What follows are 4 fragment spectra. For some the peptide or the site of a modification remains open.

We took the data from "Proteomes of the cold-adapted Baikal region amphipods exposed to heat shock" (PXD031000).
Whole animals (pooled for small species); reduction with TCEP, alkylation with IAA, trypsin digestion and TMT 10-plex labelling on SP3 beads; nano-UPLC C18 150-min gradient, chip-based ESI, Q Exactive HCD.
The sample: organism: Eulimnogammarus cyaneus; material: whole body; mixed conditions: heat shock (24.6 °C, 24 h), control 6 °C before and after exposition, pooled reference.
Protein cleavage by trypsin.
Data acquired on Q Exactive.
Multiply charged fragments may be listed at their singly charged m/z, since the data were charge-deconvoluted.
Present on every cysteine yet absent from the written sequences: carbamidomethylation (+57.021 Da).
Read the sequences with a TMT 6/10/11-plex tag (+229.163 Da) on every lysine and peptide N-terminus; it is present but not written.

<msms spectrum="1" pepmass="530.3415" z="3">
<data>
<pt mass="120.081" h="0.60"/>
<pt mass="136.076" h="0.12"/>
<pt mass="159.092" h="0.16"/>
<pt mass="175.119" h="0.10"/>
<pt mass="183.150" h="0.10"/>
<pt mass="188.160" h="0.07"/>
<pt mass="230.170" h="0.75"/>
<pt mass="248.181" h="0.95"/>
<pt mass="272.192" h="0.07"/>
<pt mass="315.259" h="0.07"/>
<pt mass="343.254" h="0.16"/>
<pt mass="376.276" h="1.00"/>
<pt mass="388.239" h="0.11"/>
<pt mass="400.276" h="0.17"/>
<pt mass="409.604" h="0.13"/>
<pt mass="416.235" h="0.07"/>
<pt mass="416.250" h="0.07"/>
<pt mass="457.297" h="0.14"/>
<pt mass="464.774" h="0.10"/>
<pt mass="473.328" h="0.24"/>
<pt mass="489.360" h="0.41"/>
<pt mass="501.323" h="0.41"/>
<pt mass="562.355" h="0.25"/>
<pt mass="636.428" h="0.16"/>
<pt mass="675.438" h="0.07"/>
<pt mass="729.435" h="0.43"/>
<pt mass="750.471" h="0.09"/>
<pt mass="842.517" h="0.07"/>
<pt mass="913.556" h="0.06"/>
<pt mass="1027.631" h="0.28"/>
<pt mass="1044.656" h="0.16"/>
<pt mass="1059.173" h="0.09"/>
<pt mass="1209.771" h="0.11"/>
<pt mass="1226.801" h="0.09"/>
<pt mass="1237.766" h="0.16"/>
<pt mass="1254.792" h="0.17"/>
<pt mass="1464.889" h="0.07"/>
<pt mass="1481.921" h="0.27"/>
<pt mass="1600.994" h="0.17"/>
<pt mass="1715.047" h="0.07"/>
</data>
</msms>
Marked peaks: immonium W (159.09) | intact tag (230.17) | y1 (376.28) | b2 (400.28) | a3 (473.33) | b3 (501.32) | y2 (562.36) | y3 (675.44) | b5 (729.44) | b6 (842.52) | b7 (913.56)
Best candidate: GITIDIALWK as its M+1 isotope [90%]
Bond coverage: 7 of 9
Measured neutral mass: 1588.003 Da (M+1 peak)
Order taken from the database: G1-I2, I4-D5

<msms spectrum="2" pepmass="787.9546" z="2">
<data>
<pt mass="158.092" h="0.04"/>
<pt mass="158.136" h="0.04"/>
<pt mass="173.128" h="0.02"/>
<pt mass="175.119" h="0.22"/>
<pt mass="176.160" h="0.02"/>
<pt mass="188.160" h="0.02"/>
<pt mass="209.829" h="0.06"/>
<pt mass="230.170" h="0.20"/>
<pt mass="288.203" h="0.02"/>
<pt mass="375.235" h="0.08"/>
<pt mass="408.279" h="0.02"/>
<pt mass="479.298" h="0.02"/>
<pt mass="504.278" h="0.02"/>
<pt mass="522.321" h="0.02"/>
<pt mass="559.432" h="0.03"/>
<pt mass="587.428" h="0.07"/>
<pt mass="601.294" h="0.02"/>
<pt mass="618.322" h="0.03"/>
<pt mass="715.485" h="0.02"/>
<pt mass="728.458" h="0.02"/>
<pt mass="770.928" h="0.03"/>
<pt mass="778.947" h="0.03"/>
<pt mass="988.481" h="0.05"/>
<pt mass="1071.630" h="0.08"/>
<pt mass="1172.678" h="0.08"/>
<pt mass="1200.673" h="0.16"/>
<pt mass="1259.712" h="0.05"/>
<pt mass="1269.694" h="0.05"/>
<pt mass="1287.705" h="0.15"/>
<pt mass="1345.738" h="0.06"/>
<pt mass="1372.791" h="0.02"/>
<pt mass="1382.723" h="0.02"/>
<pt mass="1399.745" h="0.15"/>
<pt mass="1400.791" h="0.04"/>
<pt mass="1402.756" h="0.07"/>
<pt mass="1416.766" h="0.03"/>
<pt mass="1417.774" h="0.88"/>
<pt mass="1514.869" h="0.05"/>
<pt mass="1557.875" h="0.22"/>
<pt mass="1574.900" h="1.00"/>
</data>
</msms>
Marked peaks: y1-NH3 (158.09) | y1 (175.12) | intact tag (230.17) | y2 (288.20) | y3 (375.24) | b4++ (479.30) | y4 (504.28) | a1 (559.43) | b1 (587.43) | y5-NH3 (601.29) | y5 (618.32) | b2 (715.49) | precursor-H2O++ (778.95) | y8 (988.48) | b5 (1071.63) | a6 (1172.68) | b6 (1200.67) | a7 (1259.71) | b7-H2O (1269.69) | b7 (1287.71) | a8 (1372.79) | b8 (1400.79) | precursor (1574.90)
Best candidate: KQQNNESLR [99%]
Bond coverage: 7 of 8
Measured neutral mass: 1573.895 Da
Termini: one end was not made by the enzyme
Order taken from the database: Q3-N4

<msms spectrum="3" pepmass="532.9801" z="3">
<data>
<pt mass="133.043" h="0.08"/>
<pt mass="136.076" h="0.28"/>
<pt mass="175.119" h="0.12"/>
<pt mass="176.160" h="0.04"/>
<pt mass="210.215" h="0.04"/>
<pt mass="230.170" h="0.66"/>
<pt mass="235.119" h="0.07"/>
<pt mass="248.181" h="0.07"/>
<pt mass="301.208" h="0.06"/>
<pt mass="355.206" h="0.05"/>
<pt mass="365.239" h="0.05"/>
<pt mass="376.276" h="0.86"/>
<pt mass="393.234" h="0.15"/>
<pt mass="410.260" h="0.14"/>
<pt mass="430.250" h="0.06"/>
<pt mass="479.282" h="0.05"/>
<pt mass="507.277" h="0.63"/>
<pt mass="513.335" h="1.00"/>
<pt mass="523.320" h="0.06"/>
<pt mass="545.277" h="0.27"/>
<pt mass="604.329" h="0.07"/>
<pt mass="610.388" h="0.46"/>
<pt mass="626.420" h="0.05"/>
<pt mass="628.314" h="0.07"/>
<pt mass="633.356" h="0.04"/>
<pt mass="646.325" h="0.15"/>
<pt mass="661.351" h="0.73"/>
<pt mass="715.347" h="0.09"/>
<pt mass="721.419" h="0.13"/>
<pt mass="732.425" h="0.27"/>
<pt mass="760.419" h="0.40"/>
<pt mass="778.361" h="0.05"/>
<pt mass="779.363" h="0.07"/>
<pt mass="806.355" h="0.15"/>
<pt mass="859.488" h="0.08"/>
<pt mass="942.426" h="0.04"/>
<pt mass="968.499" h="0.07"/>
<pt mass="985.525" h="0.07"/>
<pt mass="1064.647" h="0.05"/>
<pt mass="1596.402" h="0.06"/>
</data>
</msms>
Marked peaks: immonium Y (136.08) | intact tag (230.17) | int. PH (235.12) | a1 (365.24) | y1 (376.28) | b1 (393.23) | a2 (479.28) | b2 (507.28) | y2 (513.34) | b3 (604.33) | y3 (610.39) | a4 (633.36) | b4 (661.35) | y4-NH3 (721.42) | a5 (732.43) | b5 (760.42) | b6 (859.49)
Best candidate: YNPGVVQPHK [75%]
Measured neutral mass: 1595.918 Da

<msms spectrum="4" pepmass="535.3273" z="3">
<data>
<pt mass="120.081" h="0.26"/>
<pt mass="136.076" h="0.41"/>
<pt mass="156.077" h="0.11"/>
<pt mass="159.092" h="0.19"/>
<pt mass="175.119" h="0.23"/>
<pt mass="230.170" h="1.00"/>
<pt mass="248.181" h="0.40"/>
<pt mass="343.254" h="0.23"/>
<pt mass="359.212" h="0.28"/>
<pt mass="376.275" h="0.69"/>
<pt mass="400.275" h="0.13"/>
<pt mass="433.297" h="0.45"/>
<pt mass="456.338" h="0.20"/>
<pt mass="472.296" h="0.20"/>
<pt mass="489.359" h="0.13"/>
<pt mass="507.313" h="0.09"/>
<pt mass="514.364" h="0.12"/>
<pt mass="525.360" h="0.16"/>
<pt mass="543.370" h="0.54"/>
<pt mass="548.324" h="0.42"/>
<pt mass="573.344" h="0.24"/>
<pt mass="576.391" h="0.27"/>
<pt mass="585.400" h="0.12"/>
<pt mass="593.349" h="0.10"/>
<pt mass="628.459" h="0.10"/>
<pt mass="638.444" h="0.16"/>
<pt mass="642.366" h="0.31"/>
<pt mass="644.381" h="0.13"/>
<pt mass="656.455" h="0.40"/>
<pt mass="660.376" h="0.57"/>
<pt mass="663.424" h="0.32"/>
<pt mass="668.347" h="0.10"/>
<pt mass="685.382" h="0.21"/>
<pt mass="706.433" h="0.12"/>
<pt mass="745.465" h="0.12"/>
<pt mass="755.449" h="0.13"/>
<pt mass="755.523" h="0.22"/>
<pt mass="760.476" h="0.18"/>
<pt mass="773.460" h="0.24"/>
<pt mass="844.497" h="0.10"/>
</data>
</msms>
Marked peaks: intact tag (230.17) | b1 (359.21) | y1 (376.28) | b2 (472.30) | y2 (489.36) | y8-H2O++ (507.31) | b3 (573.34) | y3 (576.39) | b4-H2O (642.37) | b4 (660.38) | y4 (663.42) | a5 (745.47) | b5-H2O (755.45) | y5 (760.48) | b5 (773.46) | b6 (844.50)
Best candidate: ELTSLAPSSIK [99%]
Bond coverage: 10 of 10
Measured neutral mass: 1602.960 Da
Order taken from the database: none